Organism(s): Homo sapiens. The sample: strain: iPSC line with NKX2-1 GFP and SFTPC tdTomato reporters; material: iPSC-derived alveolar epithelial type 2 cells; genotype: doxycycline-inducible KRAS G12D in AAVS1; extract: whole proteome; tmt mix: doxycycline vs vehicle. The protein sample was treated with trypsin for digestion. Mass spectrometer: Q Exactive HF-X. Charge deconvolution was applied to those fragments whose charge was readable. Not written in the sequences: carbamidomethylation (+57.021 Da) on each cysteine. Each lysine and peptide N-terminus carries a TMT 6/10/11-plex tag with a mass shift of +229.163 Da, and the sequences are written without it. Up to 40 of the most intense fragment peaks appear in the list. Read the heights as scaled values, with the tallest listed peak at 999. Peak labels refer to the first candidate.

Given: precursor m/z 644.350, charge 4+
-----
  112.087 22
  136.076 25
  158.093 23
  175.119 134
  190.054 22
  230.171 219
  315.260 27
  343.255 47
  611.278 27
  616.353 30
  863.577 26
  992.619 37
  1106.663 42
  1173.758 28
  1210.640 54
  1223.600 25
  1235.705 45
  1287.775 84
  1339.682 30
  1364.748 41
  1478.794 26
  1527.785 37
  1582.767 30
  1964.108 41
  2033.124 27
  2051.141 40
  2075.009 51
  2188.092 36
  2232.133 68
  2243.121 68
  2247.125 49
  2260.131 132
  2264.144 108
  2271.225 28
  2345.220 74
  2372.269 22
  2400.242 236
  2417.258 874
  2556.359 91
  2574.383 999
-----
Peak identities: 112.087 imm(R-NH3); 136.076 imm(Y); 158.093 y1-NH3+; 175.119 y1+; 230.171 cleaved tag; 315.260 a1+; 343.255 b1+; 611.278 y5+; 863.577 b3+; 992.619 b4+; 1106.663 b5+; 1210.640 y8+; 1235.705 b6+; 1339.682 y9+; 1364.748 b7+; 1478.794 b8+; 1582.767 y11+; 1964.108 b10+; 2033.124 b11-H2O+; 2051.141 b11+; 2232.133 y14+; 2271.225 b13+; 2574.383 precursor+
Suggested sequence: LYKENEENQKSYGER, secure
PTMs: only the fixed ones; Elemental formula: C104[13C]12H183N26[15N]3O36; Monoisotopic mass: 2573.3694 Da; Intensity explained: 51%; Backbone bonds with an ion: 11 of 14; Protein: E3 ubiquitin-protein ligase RNF34 (RNF34, Q969K3); Residues: 299-313